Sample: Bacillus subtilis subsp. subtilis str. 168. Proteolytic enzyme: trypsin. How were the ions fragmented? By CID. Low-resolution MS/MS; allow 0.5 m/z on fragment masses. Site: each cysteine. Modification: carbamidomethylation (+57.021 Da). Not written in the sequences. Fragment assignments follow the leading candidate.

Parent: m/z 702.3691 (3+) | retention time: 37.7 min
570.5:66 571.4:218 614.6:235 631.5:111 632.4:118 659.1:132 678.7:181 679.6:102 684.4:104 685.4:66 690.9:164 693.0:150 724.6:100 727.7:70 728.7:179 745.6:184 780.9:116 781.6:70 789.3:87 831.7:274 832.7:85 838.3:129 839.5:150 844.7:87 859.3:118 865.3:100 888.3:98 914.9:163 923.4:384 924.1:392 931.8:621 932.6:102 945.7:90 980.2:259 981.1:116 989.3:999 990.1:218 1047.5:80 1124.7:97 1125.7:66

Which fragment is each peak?
631.5  b11++
632.4  y5
659.1  y11++
745.6  y6
780.9  b14++ or y13++
789.3  b7
831.7  y14++
844.7  y7
859.3  b15++
888.3  y15++
923.4  b16++
931.8  y16++
945.7  y8
980.2  b17++ or y17-H2O++
989.3  y17++
1047.5  b9

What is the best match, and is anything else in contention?
KDSLTEDEELTVLSRELK
How sure: almost certain, 99%

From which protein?
Uncharacterized protein YqeY (yqeY, P54464), residues 42 to 59.

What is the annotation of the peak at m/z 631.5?
That's b11++ at m/z 631.5, in other words the first 11 residues (KDSLTEDEELT), charge 2+.

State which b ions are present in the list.
b7, b9, b11, b15 and b16.